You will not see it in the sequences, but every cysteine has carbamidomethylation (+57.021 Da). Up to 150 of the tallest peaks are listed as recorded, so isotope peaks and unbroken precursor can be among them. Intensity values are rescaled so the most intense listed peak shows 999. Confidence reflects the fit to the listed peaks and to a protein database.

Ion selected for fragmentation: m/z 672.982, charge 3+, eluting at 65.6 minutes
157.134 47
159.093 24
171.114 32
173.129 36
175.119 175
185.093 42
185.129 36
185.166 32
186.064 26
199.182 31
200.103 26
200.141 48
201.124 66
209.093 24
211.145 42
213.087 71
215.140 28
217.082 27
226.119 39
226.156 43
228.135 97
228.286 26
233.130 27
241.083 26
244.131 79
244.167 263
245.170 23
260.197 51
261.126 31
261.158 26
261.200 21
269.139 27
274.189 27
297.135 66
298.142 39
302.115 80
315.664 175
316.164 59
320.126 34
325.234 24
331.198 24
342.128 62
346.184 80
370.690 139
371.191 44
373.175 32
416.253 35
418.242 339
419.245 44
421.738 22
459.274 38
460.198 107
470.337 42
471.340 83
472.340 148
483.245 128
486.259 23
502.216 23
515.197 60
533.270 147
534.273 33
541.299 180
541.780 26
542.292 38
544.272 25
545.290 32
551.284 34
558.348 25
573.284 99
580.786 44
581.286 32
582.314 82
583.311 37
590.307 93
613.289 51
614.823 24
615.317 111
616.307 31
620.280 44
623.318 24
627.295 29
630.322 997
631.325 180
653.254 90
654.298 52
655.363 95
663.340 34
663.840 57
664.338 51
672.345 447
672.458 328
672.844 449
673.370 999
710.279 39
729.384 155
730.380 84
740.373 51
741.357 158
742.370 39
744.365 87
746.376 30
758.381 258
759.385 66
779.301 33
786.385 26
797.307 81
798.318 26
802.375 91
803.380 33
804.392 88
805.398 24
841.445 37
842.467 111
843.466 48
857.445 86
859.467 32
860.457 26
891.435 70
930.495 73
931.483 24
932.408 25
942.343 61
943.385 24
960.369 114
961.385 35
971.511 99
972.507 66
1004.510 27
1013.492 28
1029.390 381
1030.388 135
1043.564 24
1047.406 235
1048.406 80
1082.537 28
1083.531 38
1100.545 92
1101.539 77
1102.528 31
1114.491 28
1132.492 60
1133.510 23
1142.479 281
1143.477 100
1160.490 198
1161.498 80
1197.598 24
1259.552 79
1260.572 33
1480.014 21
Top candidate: [Acetyl]-DGDSVHGSYSLVQPDGSVR
ID confidence: moderate, 65%
Other possibilities: n/a
Precursor neutral mass: 2015.924 Da
Fragment annotation:
173.129	int SL-CO
175.119	y1
185.093	int PD-CO
200.141	int VQ-CO
201.124	int SL
213.087	int PD
226.119	int QP
228.135	int VQ
244.131	int GSV
274.189	y2
315.664	y6(2+)
316.164	y6(2+) iso1
370.690	y7-H2O(2+)
371.191	y7-H2O(2+) iso1
418.242	y4
419.245	y4 iso1
515.197	b10-H2O(2+)
533.270	y5
534.273	y5 iso1
613.289	y6-NH3
630.322	y6
631.325	y6 iso1
653.254	b6
710.279	b7
740.373	y7-H2O
741.357	y7-NH3
742.370	y14-H2O(2+)
758.381	y7
759.385	y7 iso1
779.301	b8-H2O
797.307	b8
798.318	b8 iso1
857.445	y8
960.369	b9
1029.390	b10-H2O
1030.388	b10-H2O iso1
1047.406	b10
1048.406	b10 iso1
1132.492	a11
1142.479	b11-H2O
1143.477	b11-H2O iso1
1160.490	b11
1161.498	b11 iso1
1259.552	b12

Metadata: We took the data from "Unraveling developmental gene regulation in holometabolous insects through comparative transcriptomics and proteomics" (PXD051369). In terms of species, the sample is from Bombyx mori. Sample details: material: whole animal; time: pupa, day 3 post-pupation; stage: pupa. Proteins were digested with trypsin. Tandem mass spectra were obtained on Orbitrap Exploris 480 by means of HCD fragmentation.